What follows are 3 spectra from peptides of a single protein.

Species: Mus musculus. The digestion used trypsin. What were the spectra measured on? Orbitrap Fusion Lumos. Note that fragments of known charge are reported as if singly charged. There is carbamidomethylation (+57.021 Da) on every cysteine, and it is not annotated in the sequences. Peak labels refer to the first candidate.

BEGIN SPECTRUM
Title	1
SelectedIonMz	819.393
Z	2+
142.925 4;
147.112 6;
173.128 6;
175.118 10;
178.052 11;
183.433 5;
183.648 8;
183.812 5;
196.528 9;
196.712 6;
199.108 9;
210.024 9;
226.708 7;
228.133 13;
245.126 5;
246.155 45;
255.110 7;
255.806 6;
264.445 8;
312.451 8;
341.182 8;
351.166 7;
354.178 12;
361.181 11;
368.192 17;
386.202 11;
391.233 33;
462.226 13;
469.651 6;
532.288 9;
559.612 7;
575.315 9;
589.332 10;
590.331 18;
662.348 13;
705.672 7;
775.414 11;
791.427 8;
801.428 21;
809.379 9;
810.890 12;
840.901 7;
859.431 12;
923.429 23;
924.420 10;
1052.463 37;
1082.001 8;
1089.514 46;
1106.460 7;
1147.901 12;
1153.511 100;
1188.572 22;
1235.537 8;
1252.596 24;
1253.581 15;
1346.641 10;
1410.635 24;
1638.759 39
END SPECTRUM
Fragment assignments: y1 +R at 175.12, y2 +A at 246.16, y3 +D at 361.18, y4 +T at 462.23, y5 +L at 575.32, y6 +S at 662.35, y7 +M[Oxidation] at 809.38, y8 +N at 923.43, y9 +E at 1052.46, y10 +T at 1153.51, y13 +GTV at 1410.64, b2 +IN at 228.13, b4 +GT at 386.20, y10-CH4SO at 1089.51, y11-CH4SO at 1188.57, y13-CH4SO at 1346.64, b4-H2O at 368.19
Candidates:
  INGTVTENM[Oxidation]SLTDAR [0.99]

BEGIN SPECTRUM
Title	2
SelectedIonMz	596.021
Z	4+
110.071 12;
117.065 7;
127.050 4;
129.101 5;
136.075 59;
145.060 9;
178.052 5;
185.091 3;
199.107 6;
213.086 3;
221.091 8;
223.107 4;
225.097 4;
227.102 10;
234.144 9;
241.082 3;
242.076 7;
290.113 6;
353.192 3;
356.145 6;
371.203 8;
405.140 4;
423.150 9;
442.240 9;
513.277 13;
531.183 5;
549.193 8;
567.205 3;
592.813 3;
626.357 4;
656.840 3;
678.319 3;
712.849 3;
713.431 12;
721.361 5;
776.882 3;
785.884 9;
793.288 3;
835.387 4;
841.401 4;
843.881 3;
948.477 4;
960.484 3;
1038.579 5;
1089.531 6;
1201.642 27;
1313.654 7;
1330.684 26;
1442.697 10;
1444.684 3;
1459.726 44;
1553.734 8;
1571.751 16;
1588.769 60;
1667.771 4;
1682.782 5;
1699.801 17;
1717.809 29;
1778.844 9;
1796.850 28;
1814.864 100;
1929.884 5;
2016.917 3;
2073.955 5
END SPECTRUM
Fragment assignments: y2 +SK at 234.14, y3 +H at 371.20, y4 +A at 442.24, y5 +A at 513.28, y6 +L at 626.36, y9 +RQQ at 1038.58, y10 +Y at 1201.64, y11 +E at 1330.68, y12 +E at 1459.73, y13 +E at 1588.77, y14 +E at 1717.81, y15 +P at 1814.86, y16 +D at 1929.88, y17 +S at 2016.92, y18 +G at 2073.96, b2 +GS at 145.06, b6 at 567.21, y1-H2O at 129.10, y3-H2O at 353.19, y10-NH3²⁺ at 592.81, y11-NH3 at 1313.65, y11-H2O²⁺ at 656.84, y12-NH3 at 1442.70, y12-H2O²⁺ at 721.36, y13-NH3 at 1571.75, y13-H2O²⁺ at 785.88, y14-H2O at 1699.80, y15-H2O at 1796.85, b2-H2O at 127.05, b3-H2O at 290.11, b6-H2O at 549.19, a2 at 117.07, internal DP-CO at 185.09, internal PE-CO at 199.11, internal DP at 213.09, internal YG at 221.09, internal HS at 225.10, internal PE at 227.10, internal PEE at 356.15, internal YGSD at 423.15, imm(H) at 110.07, imm(Y) at 136.08
Candidates:
  GSYGSDPEEEEYRQQLAAHSK [0.99]

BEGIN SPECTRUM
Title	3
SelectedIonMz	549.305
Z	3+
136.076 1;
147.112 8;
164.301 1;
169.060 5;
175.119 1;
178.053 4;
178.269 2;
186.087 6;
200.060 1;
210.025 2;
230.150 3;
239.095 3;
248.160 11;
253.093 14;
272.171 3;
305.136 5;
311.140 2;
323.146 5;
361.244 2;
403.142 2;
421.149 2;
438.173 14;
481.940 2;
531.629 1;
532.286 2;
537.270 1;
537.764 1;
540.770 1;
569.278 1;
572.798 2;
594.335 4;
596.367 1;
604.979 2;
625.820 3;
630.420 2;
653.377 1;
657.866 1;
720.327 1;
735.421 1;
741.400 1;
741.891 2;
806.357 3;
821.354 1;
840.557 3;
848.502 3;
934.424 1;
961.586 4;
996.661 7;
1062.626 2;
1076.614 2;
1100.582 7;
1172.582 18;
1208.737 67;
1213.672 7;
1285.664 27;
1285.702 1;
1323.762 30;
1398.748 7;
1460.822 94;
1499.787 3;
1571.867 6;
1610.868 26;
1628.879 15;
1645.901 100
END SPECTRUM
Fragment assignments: y1 +K at 147.11, y2 +T at 248.16, y3 +L at 361.24, y6 +GVL at 630.42, y8 +PI at 840.56, y9 +R at 996.66, y11 +PD at 1208.74, y12 +D at 1323.76, y13 +H at 1460.82, b2 +GQ at 186.09, b3 +H at 323.15, b4 +D at 438.17, b7 +PDR at 806.36, b11 at 1172.58, b12 +L at 1285.66, b13 +L at 1398.75, b14 +T at 1499.79, y2-H2O at 230.15, y12-H2O²⁺ at 653.38, y14-NH3 at 1571.87, b2-NH3 at 169.06, b3-H2O at 305.14, b4-NH3 at 421.15, b14-H2O²⁺ at 741.40, b14-NH3²⁺ at 741.89, p at 1645.90, internal HD at 253.09
Candidates:
  GQHDPDRPIGVLLTK [0.99]

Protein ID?
Tight junction protein 2 (Tjp2, Q9Z0U1).

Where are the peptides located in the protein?
GQHDPDRPIGVLLTK (278-292), INGTVTENMSLTDAR (333-347), GSYGSDPEEEEYRQQLAAHSK (1132-1152).

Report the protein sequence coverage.
51 of 1167 residues covered (4%).